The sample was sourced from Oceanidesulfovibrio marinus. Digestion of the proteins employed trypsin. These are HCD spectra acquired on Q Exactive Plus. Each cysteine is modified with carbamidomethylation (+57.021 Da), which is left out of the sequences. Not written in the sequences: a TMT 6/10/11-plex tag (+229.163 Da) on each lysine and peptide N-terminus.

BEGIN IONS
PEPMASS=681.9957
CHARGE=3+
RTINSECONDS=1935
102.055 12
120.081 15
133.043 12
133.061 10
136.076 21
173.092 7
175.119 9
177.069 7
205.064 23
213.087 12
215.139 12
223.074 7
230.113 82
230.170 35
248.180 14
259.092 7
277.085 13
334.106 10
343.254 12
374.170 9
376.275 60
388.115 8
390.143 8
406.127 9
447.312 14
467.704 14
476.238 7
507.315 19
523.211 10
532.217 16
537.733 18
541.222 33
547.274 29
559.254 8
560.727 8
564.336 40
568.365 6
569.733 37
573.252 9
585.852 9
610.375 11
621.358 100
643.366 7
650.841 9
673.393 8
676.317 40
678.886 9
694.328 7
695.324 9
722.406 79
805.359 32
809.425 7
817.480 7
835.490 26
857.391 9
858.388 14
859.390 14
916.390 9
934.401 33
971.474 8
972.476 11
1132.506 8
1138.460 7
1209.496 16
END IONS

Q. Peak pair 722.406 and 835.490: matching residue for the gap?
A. The spacing of 113.084 matches leucine or isoleucine (L/I), whose residue mass is 113.084.

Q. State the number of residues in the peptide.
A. Residue count: 15.

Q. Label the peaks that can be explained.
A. y1 +K (376.275); y2 +M (507.315); y3 +G (564.336); y4 +G (621.358); y5 +T (722.406); y6 +L (835.490); b2 +DM (476.238); b3 +A (547.274); b4 +E (676.317); b5 +E (805.359); b6 +E (934.401); b8 +M[+15.9949]G (1138.460); b9 +A (1209.496); y6-H2O (817.480); b6-H2O (916.390); int. M[+15.9949]G-CO (177.069); int. M[+15.9949]G (205.064); int. LT (215.139); int. EE (259.092); int. EM[+15.9949] (277.085); int. EM[+15.9949]G (334.106); int. EEM[+15.9949]-H2O (388.115); int. EEM[+15.9949] (406.127); immonium E (102.055); intact tag (230.170)

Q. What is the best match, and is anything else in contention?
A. DMAEEEM[+15.9949]GALTGGMK (90%)

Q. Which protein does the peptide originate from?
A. Nucleoid-associated protein DQK91_10165 (DQK91_10165, A0A6P1ZI40), residues 84 to 98.

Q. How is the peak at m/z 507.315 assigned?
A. At m/z 507.315 the ion is y2, which denotes the last 2 residues (MK), charge 1+.

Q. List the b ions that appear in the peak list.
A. b2, b3, b4, b5, b6, b8 and b9.

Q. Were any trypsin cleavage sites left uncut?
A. None present.